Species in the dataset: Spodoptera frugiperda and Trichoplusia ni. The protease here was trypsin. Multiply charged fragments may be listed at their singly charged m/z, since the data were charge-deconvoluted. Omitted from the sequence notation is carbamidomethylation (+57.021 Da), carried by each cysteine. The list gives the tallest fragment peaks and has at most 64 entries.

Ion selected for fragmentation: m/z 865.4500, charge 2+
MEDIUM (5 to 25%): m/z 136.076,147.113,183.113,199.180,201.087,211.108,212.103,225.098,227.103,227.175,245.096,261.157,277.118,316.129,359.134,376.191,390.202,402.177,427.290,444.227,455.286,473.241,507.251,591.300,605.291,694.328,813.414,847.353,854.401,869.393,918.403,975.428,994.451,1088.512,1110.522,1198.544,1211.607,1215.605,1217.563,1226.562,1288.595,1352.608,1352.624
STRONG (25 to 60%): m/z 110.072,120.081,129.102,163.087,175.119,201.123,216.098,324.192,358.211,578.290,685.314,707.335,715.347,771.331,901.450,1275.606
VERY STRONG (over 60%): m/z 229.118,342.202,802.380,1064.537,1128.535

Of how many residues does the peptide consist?
The peptide is 15 residues long.

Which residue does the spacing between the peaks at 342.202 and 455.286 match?
Gap of 113.084 observed, consistent with residue mass 113.084 for leucine or isoleucine (L/I).

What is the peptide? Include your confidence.
EVLLFPAM[Oxidation]KPDDPNK [0.90]

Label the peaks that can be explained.
120.081 = immonium F | 129.102 = y(1)-H2O | 147.113 = y(1) | 201.123 = a(2) | 211.108 = b(2)-H2O | 229.118 = b(2) | 261.157 = y(2) | 324.192 = b(3)-H2O | 342.202 = b(3) | 358.211 = y(3) | 427.290 = a(4) | 444.227 = int PAM[Oxidation]K | 455.286 = b(4) | 685.314 = y(6) | 813.414 = y(7) | 1064.537 = y(10)-CH4SO | 1110.522 = y(10)-H2O | 1128.535 = y(10) | 1211.607 = y(11)-CH4SO | 1275.606 = y(11)

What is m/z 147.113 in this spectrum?
Ion y(1) is the peak at m/z 147.113: the last residue (K), charge 1+.

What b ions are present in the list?
b2, b3 and b4.

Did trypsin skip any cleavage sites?
It has none.